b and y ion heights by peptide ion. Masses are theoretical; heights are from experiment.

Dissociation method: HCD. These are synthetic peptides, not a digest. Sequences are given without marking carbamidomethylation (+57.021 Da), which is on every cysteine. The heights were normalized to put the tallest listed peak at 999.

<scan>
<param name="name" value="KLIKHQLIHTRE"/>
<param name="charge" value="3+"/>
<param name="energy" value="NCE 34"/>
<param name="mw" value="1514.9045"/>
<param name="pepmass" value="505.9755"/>
<m_z>148.060 242.186 271.638 304.162 310.716 355.270 374.745 384.722 405.209 431.287 448.751 483.365 487.829 517.281 542.268 556.359 581.328 637.870 655.352 694.412 748.483 768.436 861.567 896.495 974.651 1033.554 1161.649</m_z>
<ab>330 220 218 48 50 136 120 80 334 327 139 53 219 999 997 41 609 998 570 996 22 387 34 274 24 170 34</ab>
<label>"y1" "b2" "y4++" "y2" "b5++" "b3" "b6++" "y6++" "y3" "b7++" "y7++" "b4" "b8++" "y8++" "y4" "b9++" "y9++" "y10++" "y5" "y11++" "b6" "y6" "b7" "y7" "b8" "y8" "y9"</label>
</scan>

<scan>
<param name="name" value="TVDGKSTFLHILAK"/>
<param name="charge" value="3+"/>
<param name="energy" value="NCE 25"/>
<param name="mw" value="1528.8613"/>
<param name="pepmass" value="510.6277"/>
<m_z>147.113 201.123 218.150 291.192 316.150 331.234 347.734 373.172 418.711 421.268 444.318 471.792 475.253 501.267 515.308 543.783 579.356 581.377 588.299 600.325 607.866 656.867 665.380 689.346 692.385 694.461 714.914 836.415 841.529 942.577 949.499 1029.609</m_z>
<ab>48 201 36 44 28 37 21 3 5 8 49 5 3 5 31 63 22 84 4 34 140 83 999 8 44 36 58 20 17 15 16 41</ab>
<label>"y1" "b2" "y2" "y5++" "b3" "y3" "y6++" "b4" "b8++" "y7++" "y4" "y8++" "b9++" "b5" "y9++" "b10++" "y10++" "y5" "b6" "b11++" "y11++" "b12++" "y12++" "b7" "b13++" "y6" "y13++" "b8" "y7" "y8" "b9" "y9"</label>
</scan>

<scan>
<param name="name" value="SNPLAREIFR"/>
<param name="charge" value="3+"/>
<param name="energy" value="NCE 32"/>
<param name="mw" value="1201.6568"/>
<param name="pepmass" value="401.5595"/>
<m_z>175.119 202.082 322.187 360.711 396.230 435.271 452.772 501.298 558.320 564.314 791.452</m_z>
<ab>175 111 33 19 217 33 312 999 22 40 5</ab>
<label>"y1" "b2" "y2" "y5++" "y6++" "y3" "y7++" "y8++" "y9++" "y4" "y6"</label>
</scan>

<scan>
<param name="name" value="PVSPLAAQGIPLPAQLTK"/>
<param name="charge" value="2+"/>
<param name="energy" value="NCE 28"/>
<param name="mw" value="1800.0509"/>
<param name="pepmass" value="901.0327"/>
<m_z>147.113 197.128 248.160 284.160 361.245 381.213 489.303 494.297 560.340 565.334 636.372 657.393 759.456 764.430 802.972 821.452 867.530 934.536 980.614 1031.588 1037.635 1144.672 1165.694 1236.731 1307.768 1420.852 1517.905 1553.905 1604.937</m_z>
<ab>33 134 86 282 67 29 35 114 13 199 176 437 309 128 127 87 999 253 62 14 267 68 116 199 95 15 81 13 26</ab>
<label>"y1" "b2" "y2" "b3" "y3" "b4" "y4" "b5" "y5" "b6" "b7" "y6" "y15++" "b8" "y16++" "b9" "y8" "b10" "y9" "b11" "y10" "b12" "y11" "y12" "y13" "y14" "y15" "b16" "y16"</label>
</scan>

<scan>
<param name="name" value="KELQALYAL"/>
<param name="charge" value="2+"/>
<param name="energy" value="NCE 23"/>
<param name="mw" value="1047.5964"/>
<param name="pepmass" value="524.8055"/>
<m_z>132.102 203.139 342.208 366.202 371.229 423.740 459.258 479.286 499.287 550.324 570.325 683.409 846.472 917.509</m_z>
<ab>409 660 64 177 35 192 240 47 55 43 122 519 999 624</ab>
<label>"y1" "y2" "b6++" "y3" "b3" "b7++" "b8++" "y4" "b4" "y5" "b5" "b6" "b7" "b8"</label>
</scan>

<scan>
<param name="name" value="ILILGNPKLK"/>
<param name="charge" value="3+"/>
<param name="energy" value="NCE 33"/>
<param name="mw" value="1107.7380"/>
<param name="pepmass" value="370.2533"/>
<m_z>147.113 227.175 260.197 300.197 328.708 385.250 441.792 485.345 498.334 599.388 656.409 769.493 882.577</m_z>
<ab>183 476 170 36 37 142 37 576 35 74 999 572 28</ab>
<label>"y1" "b2" "y2" "y5++" "y6++" "y7++" "y8++" "y4" "y9++" "y5" "y6" "y7" "y8"</label>
</scan>

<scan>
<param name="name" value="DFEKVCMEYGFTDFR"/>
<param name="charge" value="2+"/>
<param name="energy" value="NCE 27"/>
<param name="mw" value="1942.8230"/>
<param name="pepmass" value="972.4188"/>
<m_z>263.103 322.187 392.145 619.309 742.352 776.850 779.339 841.371 905.415 914.905 1034.458 1165.498 1325.529 1424.597 1622.650</m_z>
<ab>156 409 208 280 102 167 107 232 211 134 174 236 999 468 95</ab>
<label>"b2" "y2" "b3" "b5" "y6" "y12++" "b6" "y13++" "y7" "y14++" "y8" "y9" "y10" "y11" "b13"</label>
</scan>

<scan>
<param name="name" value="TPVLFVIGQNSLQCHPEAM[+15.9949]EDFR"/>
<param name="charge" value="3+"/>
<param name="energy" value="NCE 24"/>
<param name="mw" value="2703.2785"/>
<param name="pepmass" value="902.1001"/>
<m_z>175.119 199.108 298.176 322.187 411.260 505.716 558.329 566.257 574.245 654.261 657.397 713.292 718.290 770.481 774.832 784.329 818.348 827.503 847.938 875.370 913.372 939.399 955.561 967.910 1010.425 1024.452 1069.604 1073.986 1147.520 1192.057 1204.062 1253.596 1307.514 1397.779 1435.573 1557.809 1635.689</m_z>
<ab>30 91 307 268 352 20 239 9 15 22 374 10 28 198 25 22 70 34 20 150 14 155 34 999 139 698 11 465 539 31 229 60 27 11 12 11 13</ab>
<label>"y1" "b2" "b3" "y2" "b4" "y8++" "b5" "y4" "y9++" "y10++" "b6" "y5" "y11++" "b7" "y12++" "y6" "y13++" "b8" "b15++" "y14++" "y7" "y15++" "b9" "y16++" "y8" "y17++" "b10" "y18++" "y19++" "b21++" "y20++" "y21++" "y10" "b13" "y11" "b14" "y13"</label>
</scan>

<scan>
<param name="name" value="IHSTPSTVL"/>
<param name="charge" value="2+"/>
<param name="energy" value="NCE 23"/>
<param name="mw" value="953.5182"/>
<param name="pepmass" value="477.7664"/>
<m_z>132.102 231.170 251.150 268.645 332.218 338.182 362.685 412.219 421.224 439.230 516.303 536.283 623.315 724.362 823.431</m_z>
<ab>386 226 36 5 7 9 92 152 35 63 28 6 59 999 570</ab>
<label>"y1" "y2" "b2" "b5++" "y3" "b3" "b7++" "b8++" "y8++" "b4" "y5" "b5" "b6" "b7" "b8"</label>
</scan>

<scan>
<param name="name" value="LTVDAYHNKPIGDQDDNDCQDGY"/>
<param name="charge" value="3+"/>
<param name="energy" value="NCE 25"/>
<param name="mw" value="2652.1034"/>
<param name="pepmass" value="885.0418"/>
<m_z>182.081 215.139 239.103 354.130 429.234 482.188 500.271 626.838 642.219 712.862 776.891 800.394 834.405 891.918 914.437 948.940 1006.453 1042.532 1086.469 1112.945 1139.584 1150.498 1170.459 1208.011 1219.993 1236.522 1252.668 1270.517 1424.717 1611.586 1782.829</m_z>
<ab>851 427 654 235 80 121 42 87 137 117 84 85 167 221 139 380 999 130 471 91 75 541 155 725 338 335 108 82 48 39 38</ab>
<label>"y1" "b2" "y2" "y3" "b4" "y4" "b5" "b11++" "y5" "b13++" "b14++" "b7" "b15++" "b16++" "b8" "b17++" "b18++" "b9" "b19++" "y19++" "b10" "b20++" "y20++" "b21++" "y21++" "b22++" "b11" "y22++" "b13" "y14" "b16"</label>
</scan>

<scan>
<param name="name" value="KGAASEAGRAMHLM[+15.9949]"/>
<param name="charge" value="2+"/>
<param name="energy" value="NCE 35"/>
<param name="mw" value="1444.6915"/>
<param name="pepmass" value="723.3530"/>
<m_z>166.053 186.124 257.161 279.137 328.198 416.196 416.202 584.288 640.830 831.396 902.434 1030.510 1031.476 1118.508 1167.569 1317.604</m_z>
<ab>999 71 65 153 92 84 84 438 234 56 117 126 129 111 80 53</ab>
<label>"y1" "b2" "b3" "y2" "b4" "y3" "y7++" "b12++" "b13++" "y7" "y8" "b11" "y9" "y10" "b12" "y13"</label>
</scan>

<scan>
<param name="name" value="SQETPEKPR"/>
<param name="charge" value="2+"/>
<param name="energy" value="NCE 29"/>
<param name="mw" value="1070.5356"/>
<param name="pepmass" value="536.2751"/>
<m_z>175.119 216.098 272.172 313.685 345.140 400.267 428.730 446.188 626.362 727.410 856.452</m_z>
<ab>253 623 82 68 255 45 58 174 999 490 749</ab>
<label>"y1" "b2" "y2" "y5++" "b3" "y3" "y7++" "b4" "y5" "y6" "y7"</label>
</scan>

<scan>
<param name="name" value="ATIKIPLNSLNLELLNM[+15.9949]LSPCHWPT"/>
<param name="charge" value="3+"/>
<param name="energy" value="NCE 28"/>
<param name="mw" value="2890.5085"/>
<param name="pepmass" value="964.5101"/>
<m_z>173.092 217.118 286.176 399.174 403.198 414.271 426.271 469.787 526.329 527.355 540.257 583.351 624.408 639.893 700.287 704.414 737.492 760.956 797.340 817.498 851.535 874.519 884.372 938.567 948.037 997.456 1004.579 1051.651 1144.491 1165.694 1245.166 1258.534 1278.778 1338.206 1371.618 1407.821 1484.703 1520.905 1613.745 1633.989 1748.032</m_z>
<ab>80 847 51 33 157 257 50 116 66 999 212 271 46 322 50 219 104 129 966 44 98 39 444 150 162 142 24 115 96 131 27 184 52 21 103 99 64 65 41 57 26</ab>
<label>"b2" "y2" "b3" "y6++" "y3" "b4" "b8++" "b9++" "b10++" "b5" "y4" "b11++" "b6" "b12++" "y5" "b13++" "b7" "b14++" "y6" "b15++" "b8" "b16++" "y7" "b9" "b17++" "y8" "b18++" "b10" "y9" "b11" "b22++" "y10" "b12" "b23++" "y11" "b13" "y12" "b14" "y13" "b15" "b16"</label>
</scan>